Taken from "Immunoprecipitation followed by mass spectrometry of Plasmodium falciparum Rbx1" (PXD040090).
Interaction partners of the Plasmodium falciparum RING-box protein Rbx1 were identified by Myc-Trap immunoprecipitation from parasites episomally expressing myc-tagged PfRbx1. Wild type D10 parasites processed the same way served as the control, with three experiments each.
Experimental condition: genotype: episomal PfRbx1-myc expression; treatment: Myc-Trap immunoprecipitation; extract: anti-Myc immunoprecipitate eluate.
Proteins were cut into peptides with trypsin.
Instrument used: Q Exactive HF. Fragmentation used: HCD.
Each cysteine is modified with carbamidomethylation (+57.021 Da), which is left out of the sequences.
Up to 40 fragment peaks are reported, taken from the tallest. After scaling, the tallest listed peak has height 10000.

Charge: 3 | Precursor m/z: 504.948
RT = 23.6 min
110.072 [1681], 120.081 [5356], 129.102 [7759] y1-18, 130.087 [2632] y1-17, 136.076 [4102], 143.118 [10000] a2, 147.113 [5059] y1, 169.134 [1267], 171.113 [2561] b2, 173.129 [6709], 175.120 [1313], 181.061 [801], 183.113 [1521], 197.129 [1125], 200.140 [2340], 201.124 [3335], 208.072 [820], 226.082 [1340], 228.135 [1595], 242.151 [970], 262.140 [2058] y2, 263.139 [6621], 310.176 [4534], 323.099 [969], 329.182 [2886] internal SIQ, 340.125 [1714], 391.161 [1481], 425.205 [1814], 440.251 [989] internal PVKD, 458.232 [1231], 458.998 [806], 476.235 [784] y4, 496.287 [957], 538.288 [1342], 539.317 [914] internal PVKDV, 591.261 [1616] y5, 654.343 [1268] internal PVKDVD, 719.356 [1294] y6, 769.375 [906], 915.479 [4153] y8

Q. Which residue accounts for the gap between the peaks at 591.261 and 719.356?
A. Taking the difference yields 128.095, in agreement with lysine (K), residue mass 128.095.

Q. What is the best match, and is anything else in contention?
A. AVSIQVPVKDVDDK, 0.99

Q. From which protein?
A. 26S proteasome regulatory subunit RPN1, putative (PF3D7_0205900, O96153), residues 8 to 21.

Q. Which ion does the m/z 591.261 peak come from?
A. At m/z 591.261: y5, corresponding to the last 5 residues (DVDDK), charge 1+.

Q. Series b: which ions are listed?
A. b2.